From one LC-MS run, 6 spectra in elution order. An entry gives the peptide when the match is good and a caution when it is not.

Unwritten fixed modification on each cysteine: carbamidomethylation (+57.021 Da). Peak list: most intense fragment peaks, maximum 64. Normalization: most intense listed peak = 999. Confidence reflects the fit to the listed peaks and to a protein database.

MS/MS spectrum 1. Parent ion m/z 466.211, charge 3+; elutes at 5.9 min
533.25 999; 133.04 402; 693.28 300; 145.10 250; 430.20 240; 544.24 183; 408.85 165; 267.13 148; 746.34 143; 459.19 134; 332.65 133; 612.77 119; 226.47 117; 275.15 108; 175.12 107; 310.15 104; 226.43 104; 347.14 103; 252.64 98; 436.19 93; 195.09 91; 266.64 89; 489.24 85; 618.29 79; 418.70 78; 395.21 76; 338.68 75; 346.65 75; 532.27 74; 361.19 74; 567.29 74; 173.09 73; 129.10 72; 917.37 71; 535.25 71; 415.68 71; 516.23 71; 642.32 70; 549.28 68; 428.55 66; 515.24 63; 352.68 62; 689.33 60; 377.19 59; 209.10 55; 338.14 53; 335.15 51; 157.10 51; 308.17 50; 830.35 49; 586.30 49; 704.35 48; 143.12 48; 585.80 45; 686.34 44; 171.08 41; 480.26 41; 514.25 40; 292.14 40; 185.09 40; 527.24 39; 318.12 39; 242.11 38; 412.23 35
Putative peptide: TAHGISHCPTCR (0.99)
Mods: only the fixed ones
Explained intensity: 65%
Bonds covered: 9 of 11
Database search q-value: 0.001
Order taken from the database: T1-A2, G4-I5
Peaks accounted for: 133.04: immonium C(cam), 145.10: a2, 173.09: b2, 175.12: y1, 195.09: int. HG, 209.10: int. AH, 267.13: y4++, 292.14: b3-H2O, 308.17: int. HGI, 310.15: b3, 318.12: y2-NH3, 335.15: y2, 338.14: y5-H2O++, 347.14: y5++, 352.68: b7++, 395.21: int. HGIS, 408.85: y10+++, 415.68: y6++, 436.19: y3, 459.19: y7++, 480.26: b5, 515.24: y4-H2O, 516.23: y4-NH3, 533.25: y4, 535.25: y9-H2O++, 544.24: y9++, 549.28: b6-H2O, 567.29: b6, 612.77: y10++, 686.34: b7-H2O, 693.28: y5, 704.35: b7, 830.35: y6, 917.37: y7

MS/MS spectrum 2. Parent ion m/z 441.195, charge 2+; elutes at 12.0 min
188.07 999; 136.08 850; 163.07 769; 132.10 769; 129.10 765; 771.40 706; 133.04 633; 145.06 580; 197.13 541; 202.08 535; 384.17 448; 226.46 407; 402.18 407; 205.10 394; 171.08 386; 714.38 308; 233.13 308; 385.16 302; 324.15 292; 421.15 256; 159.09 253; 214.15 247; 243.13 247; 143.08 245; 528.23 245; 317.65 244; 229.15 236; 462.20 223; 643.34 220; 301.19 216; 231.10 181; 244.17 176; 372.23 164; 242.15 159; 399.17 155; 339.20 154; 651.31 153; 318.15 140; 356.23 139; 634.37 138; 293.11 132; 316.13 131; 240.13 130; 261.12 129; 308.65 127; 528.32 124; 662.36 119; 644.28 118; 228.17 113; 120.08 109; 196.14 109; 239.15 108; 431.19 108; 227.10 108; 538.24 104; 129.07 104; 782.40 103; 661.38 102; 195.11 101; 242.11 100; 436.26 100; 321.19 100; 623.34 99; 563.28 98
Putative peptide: no reliable match

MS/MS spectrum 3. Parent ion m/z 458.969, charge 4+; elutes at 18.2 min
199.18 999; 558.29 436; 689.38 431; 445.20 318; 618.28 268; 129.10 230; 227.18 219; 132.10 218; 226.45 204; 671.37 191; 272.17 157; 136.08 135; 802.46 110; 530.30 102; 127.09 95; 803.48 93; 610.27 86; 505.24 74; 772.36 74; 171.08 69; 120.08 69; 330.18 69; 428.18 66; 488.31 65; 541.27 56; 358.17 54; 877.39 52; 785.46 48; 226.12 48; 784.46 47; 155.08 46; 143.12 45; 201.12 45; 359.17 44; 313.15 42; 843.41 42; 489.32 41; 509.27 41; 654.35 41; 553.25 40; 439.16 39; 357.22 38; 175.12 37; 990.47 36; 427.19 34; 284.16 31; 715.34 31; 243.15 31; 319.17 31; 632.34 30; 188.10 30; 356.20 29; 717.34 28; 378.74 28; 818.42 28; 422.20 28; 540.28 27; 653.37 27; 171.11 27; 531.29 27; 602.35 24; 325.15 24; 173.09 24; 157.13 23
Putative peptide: GPP[Oxidation]GPMGPP[Oxidation]GLAGPP[Oxidation]GESGR (0.60)
Peaks accounted for: 127.09: a2, 155.08: b2, 175.12: y1, 319.17: y3, 325.15: b4, 358.17: y7++, 422.20: b5, 505.24: y5, 553.25: b6, 610.27: b7, 618.28: y6, 715.34: y7, 772.36: y8, 843.41: y9, 877.39: b10, 990.47: b11

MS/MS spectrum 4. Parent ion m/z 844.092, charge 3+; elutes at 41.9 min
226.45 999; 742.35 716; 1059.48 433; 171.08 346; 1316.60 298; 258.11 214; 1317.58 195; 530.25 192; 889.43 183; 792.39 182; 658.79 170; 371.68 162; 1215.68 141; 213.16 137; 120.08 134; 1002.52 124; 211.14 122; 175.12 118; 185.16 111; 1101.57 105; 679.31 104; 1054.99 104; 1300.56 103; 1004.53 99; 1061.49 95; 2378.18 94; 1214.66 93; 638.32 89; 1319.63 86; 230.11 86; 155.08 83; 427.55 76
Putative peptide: IVPLP[Oxidation]GPPGAEGLP[Oxidation]GSP[Oxidation]GFP[Oxidation]GPQGDR (0.15); IVPLPGPP[Oxidation]GAEGLP[Oxidation]GSP[Oxidation]GFP[Oxidation]GPQGDR (0.15)
The fragments leave the site open.
Peaks accounted for (best match): 120.08: immonium F, 155.08: int. GP, 171.08: int. P[Oxidation]G, 175.12: y1, 185.16: a2, 211.14: int. PL, 213.16: b2, 258.11: int. GAE, 371.68: y7++, 530.25: y10++, 658.79: y13++, 742.35: y7, 1059.48: y10, 1101.57: b12, 1214.66: b13, 1316.60: y13

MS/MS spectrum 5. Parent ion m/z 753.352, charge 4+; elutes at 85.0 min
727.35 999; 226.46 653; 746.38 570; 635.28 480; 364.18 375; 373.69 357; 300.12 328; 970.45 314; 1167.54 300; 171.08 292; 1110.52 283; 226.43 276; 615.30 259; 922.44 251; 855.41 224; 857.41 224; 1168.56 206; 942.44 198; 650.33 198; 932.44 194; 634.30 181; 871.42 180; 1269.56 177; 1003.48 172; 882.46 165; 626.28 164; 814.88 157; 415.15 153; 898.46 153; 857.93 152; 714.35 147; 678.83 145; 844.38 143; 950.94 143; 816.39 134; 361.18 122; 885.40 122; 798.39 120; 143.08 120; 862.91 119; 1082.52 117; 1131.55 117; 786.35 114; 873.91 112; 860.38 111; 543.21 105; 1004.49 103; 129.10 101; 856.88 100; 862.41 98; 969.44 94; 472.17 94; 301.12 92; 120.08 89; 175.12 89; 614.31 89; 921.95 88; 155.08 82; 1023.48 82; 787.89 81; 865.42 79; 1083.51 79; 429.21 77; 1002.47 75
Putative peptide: unidentified

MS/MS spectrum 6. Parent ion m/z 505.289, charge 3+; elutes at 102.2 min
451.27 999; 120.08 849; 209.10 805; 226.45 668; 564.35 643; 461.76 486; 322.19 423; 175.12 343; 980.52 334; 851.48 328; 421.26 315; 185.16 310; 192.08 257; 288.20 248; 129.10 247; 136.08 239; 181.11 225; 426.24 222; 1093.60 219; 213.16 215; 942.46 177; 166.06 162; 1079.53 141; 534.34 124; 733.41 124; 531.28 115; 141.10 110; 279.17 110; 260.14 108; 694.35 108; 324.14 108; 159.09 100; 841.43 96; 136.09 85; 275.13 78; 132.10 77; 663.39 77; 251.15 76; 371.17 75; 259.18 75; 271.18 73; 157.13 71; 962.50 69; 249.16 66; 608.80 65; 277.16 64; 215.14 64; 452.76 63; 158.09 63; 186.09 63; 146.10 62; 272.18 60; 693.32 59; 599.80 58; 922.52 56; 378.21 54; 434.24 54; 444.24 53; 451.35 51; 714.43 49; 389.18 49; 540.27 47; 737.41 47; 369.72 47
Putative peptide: AHLVIEGT[Dehydrated]FIYLR (0.85)
Mods: dehydration on T8
Explained intensity: 62%
Bonds covered: 9 of 12
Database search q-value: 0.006
Order taken from the database: A1-H2, G7-F9
Peaks accounted for: 120.08: immonium F, 136.08: immonium Y, 158.09: y1-NH3, 175.12: y1, 181.11: a2, 185.16: int. LV-CO, 209.10: b2, 213.16: int. LV, 249.16: int. IY-CO, 251.15: int. HL, 271.18: y2-NH3, 277.16: int. IY, 288.20: y2, 322.19: b3, 421.26: b4, 426.24: y7++, 434.24: y3-NH3, 451.27: y3, 534.34: b5, 564.35: y4, 663.39: b6, 851.48: y7, 962.50: y8-H2O, 980.52: y8, 1093.60: y9

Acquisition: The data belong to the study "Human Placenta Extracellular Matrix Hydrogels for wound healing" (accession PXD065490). Origin (species): Homo sapiens. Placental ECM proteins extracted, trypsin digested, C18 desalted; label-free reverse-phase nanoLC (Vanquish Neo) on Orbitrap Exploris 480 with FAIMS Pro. Sample details: material: decellularized placental extracellular matrix. The proteins were cleaved with trypsin. The measurements were made on Orbitrap Exploris 480.